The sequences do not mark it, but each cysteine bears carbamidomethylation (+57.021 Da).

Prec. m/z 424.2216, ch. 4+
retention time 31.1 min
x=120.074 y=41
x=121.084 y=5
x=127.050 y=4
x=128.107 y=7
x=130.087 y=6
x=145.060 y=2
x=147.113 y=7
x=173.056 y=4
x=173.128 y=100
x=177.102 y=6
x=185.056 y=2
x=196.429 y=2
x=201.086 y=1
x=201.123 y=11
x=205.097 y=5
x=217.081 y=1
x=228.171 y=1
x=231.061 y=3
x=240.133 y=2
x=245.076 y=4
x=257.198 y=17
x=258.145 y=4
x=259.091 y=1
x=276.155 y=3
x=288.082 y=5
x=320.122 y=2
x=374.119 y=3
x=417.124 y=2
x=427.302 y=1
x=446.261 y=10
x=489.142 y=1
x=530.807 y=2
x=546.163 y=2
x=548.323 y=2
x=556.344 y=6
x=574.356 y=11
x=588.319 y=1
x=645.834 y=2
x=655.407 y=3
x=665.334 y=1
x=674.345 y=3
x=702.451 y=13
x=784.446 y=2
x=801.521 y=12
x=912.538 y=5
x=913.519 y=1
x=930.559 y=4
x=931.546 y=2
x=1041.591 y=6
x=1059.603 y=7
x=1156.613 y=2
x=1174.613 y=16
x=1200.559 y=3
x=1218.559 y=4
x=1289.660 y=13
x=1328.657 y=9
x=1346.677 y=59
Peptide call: SIFGDDEEVKKGLEK
Probability correct: 99%
Modifications: none | Share of listed intensity explained: 75% | From protein: Leukotriene A-4 hydrolase homolog (SMACR_09169, A0A8S9A0X3) | Location: 760-774 | Precursor neutral mass: 1692.857 Da
Annotated peaks: 130.087: y1-NH3+ | 145.060: int. GD-CO | 147.113: y1+ | 173.056: int. GD | 173.128: a2+ | 177.102: int. FG-CO | 201.123: b2+ | 205.097: int. FG | 217.081: int. DE-CO | 228.171: int. VK | 231.061: int. DD | 245.076: int. DE | 257.198: int. KK | 258.145: y2-H2O+ | 259.091: int. EE | 276.155: y2+ | 288.082: int. GDD | 320.122: int. FGD | 374.119: int. DEE | 417.124: int. GDDE | 427.302: int. KKGL | 446.261: y4+ | 556.344: y5-H2O+ | 574.356: y5+ | 665.334: y12-NH3++ | 702.451: y6+ | 801.521: y7+ | 930.559: y8+ | 1041.591: y9-H2O+ | 1059.603: y9+ | 1156.613: y10-H2O+ | 1289.660: y11+ | 1328.657: y12-H2O+ | 1346.677: y12+

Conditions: Sample origin: Sordaria macrospora. The sample: strain: R19027 (wild type); genotype: wild type; genome: PRJNA391581; material: mycelium; time: 7 days; medium: BMM liquid medium; method: trypsin digestion, pH 8. Protease: trypsin.